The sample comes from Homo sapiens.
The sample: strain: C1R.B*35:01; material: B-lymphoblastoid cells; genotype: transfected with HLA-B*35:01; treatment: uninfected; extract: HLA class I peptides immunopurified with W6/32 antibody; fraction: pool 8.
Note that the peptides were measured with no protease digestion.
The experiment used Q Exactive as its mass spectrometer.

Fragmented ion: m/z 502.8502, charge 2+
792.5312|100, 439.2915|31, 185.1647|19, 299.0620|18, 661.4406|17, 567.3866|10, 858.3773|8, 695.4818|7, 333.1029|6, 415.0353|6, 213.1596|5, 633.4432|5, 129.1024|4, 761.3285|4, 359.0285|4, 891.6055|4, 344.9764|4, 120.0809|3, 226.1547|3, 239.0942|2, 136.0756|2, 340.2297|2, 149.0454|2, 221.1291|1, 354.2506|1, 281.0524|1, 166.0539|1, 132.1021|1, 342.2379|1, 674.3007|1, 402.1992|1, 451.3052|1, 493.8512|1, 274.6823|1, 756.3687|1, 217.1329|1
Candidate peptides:
#1 IVPKKPPLL | confident, 99%
Molecular formula: C50H89N11O10 | Monoisotopic mass: 1003.6794 Da | Mass error: +6.4 ppm | Intensity explained: 71% | Protein's organism: Homo sapiens
Peak assignments: y(1) = 132.1021; a(2) = 185.1647; b(2) = 213.1596; internal PK = 226.1547; y(3) = 342.2379; internal PKK = 354.2506; y(4) = 439.2915; internal PKKP = 451.3052; y(5) = 567.3866; internal PKKPPL = 661.4406; y(6) = 695.4818; y(7) = 792.5312; y(8) = 891.6055